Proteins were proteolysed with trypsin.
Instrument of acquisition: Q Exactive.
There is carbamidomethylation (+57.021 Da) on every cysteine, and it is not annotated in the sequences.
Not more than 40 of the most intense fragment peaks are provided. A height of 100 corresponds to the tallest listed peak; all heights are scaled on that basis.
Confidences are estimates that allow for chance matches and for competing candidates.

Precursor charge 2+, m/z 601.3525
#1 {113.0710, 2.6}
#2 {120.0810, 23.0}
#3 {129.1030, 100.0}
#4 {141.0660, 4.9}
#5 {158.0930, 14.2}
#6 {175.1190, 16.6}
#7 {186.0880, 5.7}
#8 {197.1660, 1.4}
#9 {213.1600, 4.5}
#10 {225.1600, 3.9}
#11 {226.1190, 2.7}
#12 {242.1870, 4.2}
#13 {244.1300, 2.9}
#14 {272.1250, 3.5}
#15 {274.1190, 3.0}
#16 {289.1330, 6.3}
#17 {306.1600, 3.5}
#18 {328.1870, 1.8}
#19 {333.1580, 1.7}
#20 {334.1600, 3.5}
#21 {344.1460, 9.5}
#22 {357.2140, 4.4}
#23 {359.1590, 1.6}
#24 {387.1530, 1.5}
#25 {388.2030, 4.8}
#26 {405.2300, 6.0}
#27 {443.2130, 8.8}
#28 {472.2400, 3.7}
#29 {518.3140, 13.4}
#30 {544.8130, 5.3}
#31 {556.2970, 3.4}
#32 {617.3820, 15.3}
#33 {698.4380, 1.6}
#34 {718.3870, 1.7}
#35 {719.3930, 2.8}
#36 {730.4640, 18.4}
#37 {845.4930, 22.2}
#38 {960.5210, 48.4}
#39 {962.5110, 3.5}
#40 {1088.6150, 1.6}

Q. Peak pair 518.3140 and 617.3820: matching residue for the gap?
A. A residue mass of 99.0684, that of valine (V), matches the observed gap of 99.0680.

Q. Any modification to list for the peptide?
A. The answer is no.

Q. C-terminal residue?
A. Arginine, symbol R.

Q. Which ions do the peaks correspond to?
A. [(175.12, "y1+"), (306.16, "y2+"), (405.23, "y3+"), (518.31, "y4+"), (617.38, "y5+"), (730.46, "y6+"), (845.49, "y7+"), (960.52, "y8+"), (1088.62, "y9+"), (544.81, "y9++"), (242.19, "b2+"), (357.21, "b3+"), (472.24, "b4+"), (158.09, "y1-NH3+"), (289.13, "y2-NH3+"), (388.20, "y3-NH3+"), (225.16, "b2-NH3+"), (213.16, "internal LV"), (244.13, "internal KD"), (328.19, "internal DLV"), (344.15, "internal DDL"), (359.16, "internal KDD"), (443.21, "internal DDLV")]

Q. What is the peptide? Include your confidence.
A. LKDDLVIVMR
Confidence: 99%

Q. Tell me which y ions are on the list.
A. y1, y2, y3, y4, y5, y6, y7, y8 and y9.